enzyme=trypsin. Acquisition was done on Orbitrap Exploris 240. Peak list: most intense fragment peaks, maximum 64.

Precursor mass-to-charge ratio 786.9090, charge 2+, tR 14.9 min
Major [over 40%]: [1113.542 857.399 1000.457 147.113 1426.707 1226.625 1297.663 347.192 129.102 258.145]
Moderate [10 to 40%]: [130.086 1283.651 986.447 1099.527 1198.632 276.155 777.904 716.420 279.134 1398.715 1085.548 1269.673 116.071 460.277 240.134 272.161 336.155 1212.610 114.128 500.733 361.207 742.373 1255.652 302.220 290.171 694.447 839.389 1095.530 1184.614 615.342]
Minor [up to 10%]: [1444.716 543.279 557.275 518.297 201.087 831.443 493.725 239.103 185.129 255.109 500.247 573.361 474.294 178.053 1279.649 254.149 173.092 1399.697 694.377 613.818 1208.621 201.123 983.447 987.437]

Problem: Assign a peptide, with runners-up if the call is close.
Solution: {"EVDRLEDE[Methyl]LLAEK": 0.90}

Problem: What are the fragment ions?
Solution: y1 (147.11) | y2 (276.16) | y3 (347.19) | y4 (460.28) | y5 (573.36) | y6 (716.42) | y7 (831.44) | y10 2+ (615.34) | b4 (500.25) | b6 (742.37) | b7 (857.40) | b8 (1000.46) | b8 2+ (500.73) | b9 (1113.54) | b9 2+ (557.28) | b10 (1226.63) | b10 2+ (613.82) | b11 (1297.66) | b12 (1426.71) | y1-H2O (129.10) | y1-NH3 (130.09) | y2-H2O (258.15) | b7-H2O (839.39) | b9-H2O (1095.53) | b10-H2O (1208.62) | b11-H2O (1279.65) | a2 (201.12) | a9 (1085.55) | a10 (1198.63) | a11 (1269.67) | a12 (1398.72) | precursor-H2O 2+ (777.90) | internal-AE-CO (173.09) | internal-LA (185.13) | internal-AE (201.09)

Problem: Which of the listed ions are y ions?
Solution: y1, y2, y3, y4, y5, y6, y7 and y10.